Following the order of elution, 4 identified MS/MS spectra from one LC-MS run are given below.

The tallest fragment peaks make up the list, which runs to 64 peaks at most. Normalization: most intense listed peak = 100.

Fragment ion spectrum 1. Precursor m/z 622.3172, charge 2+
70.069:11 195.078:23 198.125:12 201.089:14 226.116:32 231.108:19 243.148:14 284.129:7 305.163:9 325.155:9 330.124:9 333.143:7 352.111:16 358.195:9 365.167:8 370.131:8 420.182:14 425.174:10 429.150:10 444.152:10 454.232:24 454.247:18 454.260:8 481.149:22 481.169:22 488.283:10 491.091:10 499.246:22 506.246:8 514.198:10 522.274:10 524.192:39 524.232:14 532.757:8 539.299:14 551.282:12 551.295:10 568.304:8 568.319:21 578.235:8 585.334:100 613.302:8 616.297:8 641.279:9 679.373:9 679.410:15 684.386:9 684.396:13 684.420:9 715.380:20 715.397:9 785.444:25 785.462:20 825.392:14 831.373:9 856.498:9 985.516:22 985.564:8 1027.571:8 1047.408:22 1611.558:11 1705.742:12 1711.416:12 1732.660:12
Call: EEEATVPNNKI
Match confidence: very strong
Competing matches: none close
Explained intensity: 23%; From protein: L-lactate dehydrogenase B chain (LDHB, P07195); Measured neutral mass: 1242.620 Da
Annotated peaks: 585.33 y5 | 785.44 y7 | 985.52 y9 | 684.40 y6 | 488.28 y4 | 856.50 y8 | 641.28 b6-18 | 613.30 precursor-18(2+) | 568.30 y5-17 | 370.13 b3-18

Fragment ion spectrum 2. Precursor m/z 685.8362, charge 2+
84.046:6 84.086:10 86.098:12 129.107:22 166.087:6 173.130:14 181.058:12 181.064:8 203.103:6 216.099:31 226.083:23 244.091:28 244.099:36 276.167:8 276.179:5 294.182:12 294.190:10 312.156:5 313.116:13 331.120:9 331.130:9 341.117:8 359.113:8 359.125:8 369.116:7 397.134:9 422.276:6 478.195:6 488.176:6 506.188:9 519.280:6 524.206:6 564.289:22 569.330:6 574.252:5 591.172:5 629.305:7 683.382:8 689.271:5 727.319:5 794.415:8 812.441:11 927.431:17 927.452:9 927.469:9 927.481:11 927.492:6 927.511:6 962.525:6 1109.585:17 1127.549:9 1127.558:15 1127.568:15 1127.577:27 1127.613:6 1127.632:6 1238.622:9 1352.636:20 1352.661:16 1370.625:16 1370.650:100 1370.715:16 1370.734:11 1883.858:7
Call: NESLDENFKKF
Match confidence: very strong
Competing matches: none close
Explained intensity: 43%; From protein: BAR/IMD domain-containing adapter protein 2-like 1 (BAIAP2L1, Q9UHR4); Measured neutral mass: 1369.658 Da
Annotated peaks: 1370.65 precursor | 216.10 a2 | 244.09 b2 | 1127.58 y9 | 226.08 b2-18 | 564.29 y9(2+) | 313.12 b3-18 | 86.10 Imm-L/I | 294.18 y2 | 812.44 y6 | 1238.62 y10-18 | 506.19 internal DENF | 331.12 b3 | 927.45 y7 | 794.42 y6-18 | 683.38 y5 | 166.09 y1 | 422.28 y3

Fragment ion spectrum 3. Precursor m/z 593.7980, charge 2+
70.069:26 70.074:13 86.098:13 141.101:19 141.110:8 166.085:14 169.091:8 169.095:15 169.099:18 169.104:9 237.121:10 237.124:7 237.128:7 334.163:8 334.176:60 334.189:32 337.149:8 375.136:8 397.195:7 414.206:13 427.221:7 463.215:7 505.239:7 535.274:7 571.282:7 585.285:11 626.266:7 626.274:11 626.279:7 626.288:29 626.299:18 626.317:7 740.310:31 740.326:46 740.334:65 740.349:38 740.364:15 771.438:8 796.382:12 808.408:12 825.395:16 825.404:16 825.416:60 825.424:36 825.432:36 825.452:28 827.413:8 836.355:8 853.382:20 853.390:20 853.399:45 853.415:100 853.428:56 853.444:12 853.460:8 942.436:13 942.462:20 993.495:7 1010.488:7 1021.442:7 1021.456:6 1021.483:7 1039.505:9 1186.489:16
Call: REQPDNIPAF
Match confidence: strong
Competing matches: none close
Explained intensity: 29%; From protein: Sperm surface protein Sp17 (SPA17, Q15506); Measured neutral mass: 1185.581 Da
Annotated peaks: 853.42 b7 | 740.33 b6 | 334.18 y3 | 825.42 a7 | 626.29 b5 | 166.09 y1 | 86.10 Imm-L/I | 414.21 b3 | 585.29 precursor-17(2+) | 237.12 y2

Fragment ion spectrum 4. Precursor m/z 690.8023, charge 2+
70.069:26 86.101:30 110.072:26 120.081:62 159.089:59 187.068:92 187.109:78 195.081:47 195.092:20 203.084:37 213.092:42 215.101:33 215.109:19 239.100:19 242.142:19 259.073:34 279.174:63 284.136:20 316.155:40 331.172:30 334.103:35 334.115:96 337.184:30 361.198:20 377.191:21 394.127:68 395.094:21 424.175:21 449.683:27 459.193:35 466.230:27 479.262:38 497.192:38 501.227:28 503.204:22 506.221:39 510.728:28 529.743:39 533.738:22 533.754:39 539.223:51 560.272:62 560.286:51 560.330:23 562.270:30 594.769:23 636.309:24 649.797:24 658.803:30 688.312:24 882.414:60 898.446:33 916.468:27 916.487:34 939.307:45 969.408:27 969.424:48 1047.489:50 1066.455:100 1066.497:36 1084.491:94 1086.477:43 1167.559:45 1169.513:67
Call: GEM[Oxidation]MDLQHGSLF
Match confidence: strong
Competing matches: none close
Explained intensity: 18%; Measured neutral mass: 1379.590 Da
Annotated peaks: 187.07 b2 | 279.17 y2 | 120.08 Imm-F | 560.29 y5 | 1047.49 y9 | 334.10 b3 | 898.45 y8-18 | 658.80 precursor-64(2+) | 916.47 y8 | 110.07 Imm-H

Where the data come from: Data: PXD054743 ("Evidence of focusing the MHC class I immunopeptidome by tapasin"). The sample was obtained from Homo sapiens. Non-denaturing cell lysis, MHC class I immunoaffinity purification with pan-HLA class I antibody W6/32, acid elution of peptides, fractionation into 9 peptide pools per line; DDA on a SCIEX TripleTOF 5600+. Sample conditions: strain: LCL 721.220; material: B-lymphoblast cell line; genotype: HLA-B*44:05 with tapasin; extract: MHC class I immunoaffinity purified peptides, acid eluted; fraction: 6. No digest: the peptides were measured without adding a protease. Acquisition instrument: TripleTOF 5600.